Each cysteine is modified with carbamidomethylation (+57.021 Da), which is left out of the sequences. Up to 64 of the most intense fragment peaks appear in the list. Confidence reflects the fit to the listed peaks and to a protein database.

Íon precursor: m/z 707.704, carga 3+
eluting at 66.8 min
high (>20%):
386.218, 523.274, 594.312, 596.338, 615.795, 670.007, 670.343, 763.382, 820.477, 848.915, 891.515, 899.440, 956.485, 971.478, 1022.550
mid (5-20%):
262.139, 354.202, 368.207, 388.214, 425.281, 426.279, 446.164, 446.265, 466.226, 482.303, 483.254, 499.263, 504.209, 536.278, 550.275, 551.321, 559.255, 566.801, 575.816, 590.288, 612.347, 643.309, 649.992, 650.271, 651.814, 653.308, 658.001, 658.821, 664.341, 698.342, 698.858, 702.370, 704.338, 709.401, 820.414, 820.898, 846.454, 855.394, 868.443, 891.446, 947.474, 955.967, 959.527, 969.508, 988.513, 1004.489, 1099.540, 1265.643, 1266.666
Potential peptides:
1. LPLTGNPYDQMAIIAHPNR | near certain, 99%
Mods: none
Molecular formula: C94H149N27O27S
Theoretical neutral mass: 2120.0837 Da
Bond coverage: 15 of 18
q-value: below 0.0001
Peaks accounted for: [(386.22, "y3"), (523.27, "y4"), (262.14, "y4^2+"), (594.31, "y5"), (354.20, "y6^2+"), (820.48, "y7"), (891.52, "y8"), (446.27, "y8^2+"), (1022.55, "y9"), (575.82, "y10^2+"), (1265.64, "y11"), (763.38, "y13^2+"), (820.41, "y14^2+"), (848.92, "y15^2+"), (899.44, "y16^2+"), (955.97, "y17^2+"), (1004.49, "y18^2+"), (670.01, "y18^3+"), (425.28, "b4"), (482.30, "b5"), (596.34, "b6"), (971.48, "b9"), (1099.54, "b10"), (868.44, "b16^2+"), (368.21, "y3-H2O"), (947.47, "y17-NH3^2+"), (483.25, "internal PLTGN"), (504.21, "internal PYDQ"), (670.34, "y18^3+ isotope")]

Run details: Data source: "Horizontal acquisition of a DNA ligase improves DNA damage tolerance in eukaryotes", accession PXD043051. Sample origin: Adineta vaga. Sample conditions: material: whole animal soluble protein extract. The digestion used trypsin. Run on timsTOF Pro.